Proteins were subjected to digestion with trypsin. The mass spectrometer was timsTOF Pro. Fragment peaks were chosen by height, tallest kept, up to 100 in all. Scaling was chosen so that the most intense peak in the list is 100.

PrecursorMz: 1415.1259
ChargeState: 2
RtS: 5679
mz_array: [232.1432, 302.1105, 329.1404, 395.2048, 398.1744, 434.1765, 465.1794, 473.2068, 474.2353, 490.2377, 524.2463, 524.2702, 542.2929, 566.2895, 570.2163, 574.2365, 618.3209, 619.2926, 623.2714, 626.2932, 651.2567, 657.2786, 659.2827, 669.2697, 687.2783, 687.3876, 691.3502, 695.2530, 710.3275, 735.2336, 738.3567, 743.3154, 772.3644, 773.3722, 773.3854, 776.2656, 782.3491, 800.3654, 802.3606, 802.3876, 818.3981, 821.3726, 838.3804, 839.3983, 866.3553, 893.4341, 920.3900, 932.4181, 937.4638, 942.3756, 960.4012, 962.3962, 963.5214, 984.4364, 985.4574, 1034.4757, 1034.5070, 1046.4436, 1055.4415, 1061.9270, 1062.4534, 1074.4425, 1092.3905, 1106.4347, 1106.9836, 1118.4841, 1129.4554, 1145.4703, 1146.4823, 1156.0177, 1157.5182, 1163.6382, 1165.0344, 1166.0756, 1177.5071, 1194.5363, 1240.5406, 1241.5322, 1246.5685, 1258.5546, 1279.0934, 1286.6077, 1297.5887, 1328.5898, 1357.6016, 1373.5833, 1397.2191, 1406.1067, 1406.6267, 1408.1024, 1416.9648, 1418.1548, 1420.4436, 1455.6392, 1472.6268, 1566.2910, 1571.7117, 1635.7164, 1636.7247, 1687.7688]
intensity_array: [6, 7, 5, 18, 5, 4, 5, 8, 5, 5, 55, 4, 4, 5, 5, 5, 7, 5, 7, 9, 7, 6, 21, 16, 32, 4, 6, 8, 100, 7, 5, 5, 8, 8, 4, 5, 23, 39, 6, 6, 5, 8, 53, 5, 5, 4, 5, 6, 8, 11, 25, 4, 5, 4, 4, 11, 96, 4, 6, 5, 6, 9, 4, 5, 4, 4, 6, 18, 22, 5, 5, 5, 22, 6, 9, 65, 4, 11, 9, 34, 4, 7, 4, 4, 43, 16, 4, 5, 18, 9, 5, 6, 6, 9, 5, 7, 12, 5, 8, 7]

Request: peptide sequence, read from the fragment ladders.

Precursor at m/z 1415.1259 and 2+, hence neutral mass 2828.237 Da.

y ions in order from the C-terminus, measured from water plus a proton (19.018):
y2 232.1432: +213.1254 = a mass that would fit G + R, or N + V
y3 395.2048: +163.0616 = Y
y4 524.2463: +129.0415 = E
y5 710.3275: +186.0812 = W
y6 838.3804: +128.0529 = Q
y7 937.4638: +99.0834 = V
y8 1034.5070: +97.0432 = P
y9 1194.5363: +160.0293 = C(+57.02)
y10 1357.6016: +163.0653 = Y
y12 1571.7117: +214.1101 = a mass that would fit D + V
Final y -> MH+: 1257.53 = a gap, not read here

We read the b series from the N-terminus, starting from a proton (1.007):
b? 687.2783: +686.2710 = a gap, not read here
b? 800.3654: +113.0871 = L/I
b? 960.4012: +160.0358 = C(+57.02)
b? 1074.4425: +114.0413 = N
b? 1145.4703: +71.0278 = A
b? 1258.5546: +113.0843 = L/I
b? 1373.5833: +115.0287 = D
b? 1635.7164: +262.1331 = a mass that would fit V + Y

b 1373.5833 plus y 1357.6016 differs from the neutral mass plus two protons by 99.07 = V

These singly charged ions give only part of the sequence: [686.2710 Da]LC(cam)NALDVYC(cam)PVQWEY[213.1254 Da]. Leu and Ile weigh the same, so both are written L.

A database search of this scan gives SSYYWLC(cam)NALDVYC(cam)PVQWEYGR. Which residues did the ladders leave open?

686.2710: SSYYW, 686.270 by calculation
213.1254: GR, 213.123 by calculation
Whole peptide: calculated 2828.236 Da, measured 2828.237.

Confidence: 0.99
Fragment ions:
232.1432,y2
395.2048,y3
524.2463,y4
710.3275,y5
838.3804,y6
937.4638,y7
1034.5070,y8
1194.5363,y9
1357.6016,y10
1571.7117,y12
1165.0344,y18(2+)
1246.5685,y19(2+)
687.2783,b5
800.3654,b6
960.4012,b7
1074.4425,b8
1145.4703,b9
1258.5546,b10
1373.5833,b11
1635.7164,b13
821.3726,y6-NH3
1177.5071,y9-NH3
1156.0177,y18-H2O(2+)
669.2697,b5-H2O
782.3491,b6-H2O
942.3756,b7-H2O
1240.5406,b10-H2O
1241.5322,b10-NH3
1455.6392,b12-NH3
659.2827,a5
772.3644,a6
1046.4436,a8
1406.1067,p-H2O(2+)
1406.6267,p-NH3(2+)
773.3722,a6 isotope
1146.4823,b9 isotope
1636.7247,b13 isotope